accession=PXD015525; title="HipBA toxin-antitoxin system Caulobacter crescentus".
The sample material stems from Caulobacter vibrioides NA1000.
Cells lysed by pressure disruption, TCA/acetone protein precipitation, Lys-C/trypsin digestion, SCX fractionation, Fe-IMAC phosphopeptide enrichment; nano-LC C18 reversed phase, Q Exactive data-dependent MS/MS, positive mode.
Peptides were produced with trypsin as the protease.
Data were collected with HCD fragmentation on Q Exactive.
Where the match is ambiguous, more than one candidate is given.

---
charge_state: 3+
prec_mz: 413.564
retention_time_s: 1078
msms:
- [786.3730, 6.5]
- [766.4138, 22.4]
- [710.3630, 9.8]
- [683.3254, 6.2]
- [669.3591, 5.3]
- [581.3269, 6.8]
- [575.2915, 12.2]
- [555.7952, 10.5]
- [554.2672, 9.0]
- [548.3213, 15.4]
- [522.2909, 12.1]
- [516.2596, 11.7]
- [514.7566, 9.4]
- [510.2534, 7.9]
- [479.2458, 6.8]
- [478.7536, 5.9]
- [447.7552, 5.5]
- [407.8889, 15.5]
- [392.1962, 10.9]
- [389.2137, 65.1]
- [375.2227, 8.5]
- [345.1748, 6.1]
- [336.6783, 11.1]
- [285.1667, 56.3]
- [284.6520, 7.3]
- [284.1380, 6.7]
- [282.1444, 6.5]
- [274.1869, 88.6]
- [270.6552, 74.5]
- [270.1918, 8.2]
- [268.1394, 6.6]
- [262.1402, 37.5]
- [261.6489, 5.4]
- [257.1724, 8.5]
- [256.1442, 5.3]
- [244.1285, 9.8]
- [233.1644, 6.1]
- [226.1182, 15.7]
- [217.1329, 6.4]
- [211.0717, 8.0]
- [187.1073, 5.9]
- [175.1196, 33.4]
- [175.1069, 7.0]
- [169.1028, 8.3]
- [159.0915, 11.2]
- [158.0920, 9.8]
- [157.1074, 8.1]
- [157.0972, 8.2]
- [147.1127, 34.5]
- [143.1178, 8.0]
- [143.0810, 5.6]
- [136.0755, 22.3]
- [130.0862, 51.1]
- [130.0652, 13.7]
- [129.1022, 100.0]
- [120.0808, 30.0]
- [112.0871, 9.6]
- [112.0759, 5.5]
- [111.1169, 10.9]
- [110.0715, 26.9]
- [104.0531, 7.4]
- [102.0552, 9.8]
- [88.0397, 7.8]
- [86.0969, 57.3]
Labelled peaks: imm L/I (86.10), imm D (88.04), imm F (120.08), y1-H2O+ (129.10), y1-NH3+ (130.09), y1+ (147.11), y2-H2O+ (244.13), y4++ (261.65), y2+ (262.14), b3+ (345.17), y3+ (375.22), PFF internal (392.20), precursor-NH3+++ (407.89), y7++ (447.76), y4+ (522.29), y9++ (555.80), y5+ (669.36), y6+ (766.41)
Top candidate: KTDKPFFIDK
Probability correct: 99%
Runners-up: none close
Formula: C59H91N13O16
Share of listed intensity explained: 38%
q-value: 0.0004
Taxon: Caulobacter vibrioides